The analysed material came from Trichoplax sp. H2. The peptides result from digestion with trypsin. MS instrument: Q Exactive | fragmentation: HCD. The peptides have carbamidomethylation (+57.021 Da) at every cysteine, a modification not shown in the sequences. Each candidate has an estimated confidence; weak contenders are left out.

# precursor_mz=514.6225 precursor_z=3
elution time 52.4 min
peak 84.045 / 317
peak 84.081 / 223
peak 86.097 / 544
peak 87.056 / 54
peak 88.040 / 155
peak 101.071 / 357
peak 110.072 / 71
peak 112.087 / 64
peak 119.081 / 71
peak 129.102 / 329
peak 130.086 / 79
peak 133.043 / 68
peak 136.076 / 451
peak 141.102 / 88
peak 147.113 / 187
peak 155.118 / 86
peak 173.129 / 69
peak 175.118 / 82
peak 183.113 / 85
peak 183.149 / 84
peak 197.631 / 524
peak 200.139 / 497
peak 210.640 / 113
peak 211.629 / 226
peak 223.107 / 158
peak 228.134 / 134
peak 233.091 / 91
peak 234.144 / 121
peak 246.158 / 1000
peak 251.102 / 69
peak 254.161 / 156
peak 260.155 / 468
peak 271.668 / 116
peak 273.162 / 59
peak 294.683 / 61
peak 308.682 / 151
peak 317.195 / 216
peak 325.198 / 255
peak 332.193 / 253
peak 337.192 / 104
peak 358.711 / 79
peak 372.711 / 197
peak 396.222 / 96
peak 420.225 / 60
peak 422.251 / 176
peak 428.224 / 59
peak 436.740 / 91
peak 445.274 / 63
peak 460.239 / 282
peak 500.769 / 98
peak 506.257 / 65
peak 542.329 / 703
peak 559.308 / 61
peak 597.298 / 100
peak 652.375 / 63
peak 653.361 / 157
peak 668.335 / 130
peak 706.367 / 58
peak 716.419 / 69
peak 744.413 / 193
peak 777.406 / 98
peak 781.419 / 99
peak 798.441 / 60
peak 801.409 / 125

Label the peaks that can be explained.
542.329 -> y5, 86.097 -> immonium L/I, 260.155 -> b5(2+), 101.071 -> immonium Q, 129.102 -> y1-H2O, 84.045 -> immonium Q-NH3, 325.198 -> b3, 332.193 -> y3, 211.629 -> b4(2+), 84.081 -> immonium K-NH3, 372.711 -> b7(2+), 744.413 -> b7, 147.113 -> y1, 422.251 -> b4, 653.361 -> y6-NH3, 308.682 -> b6(2+), 271.668 -> y5(2+), 781.419 -> y7-NH3, 500.769 -> b9(2+), 396.222 -> internal-QPLG, 436.740 -> b8(2+), 141.102 -> a2, 130.086 -> y1-NH3, 716.419 -> a7, 112.087 -> immonium R-NH3, 445.274 -> y4, 420.225 -> internal-PPPQ, 798.441 -> y7, 428.224 -> b8-NH3(2+)

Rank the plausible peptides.
  APRPPPQQQPLGQK (0.99)

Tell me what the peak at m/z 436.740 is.
Ion b8(2+) is the peak at m/z 436.740: the first 8 residues (APRPPPQQ), charge 2+.

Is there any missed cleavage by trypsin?
There are none.

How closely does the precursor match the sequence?
From the calculated m/z, 514.6231, an error of -1.1 ppm follows.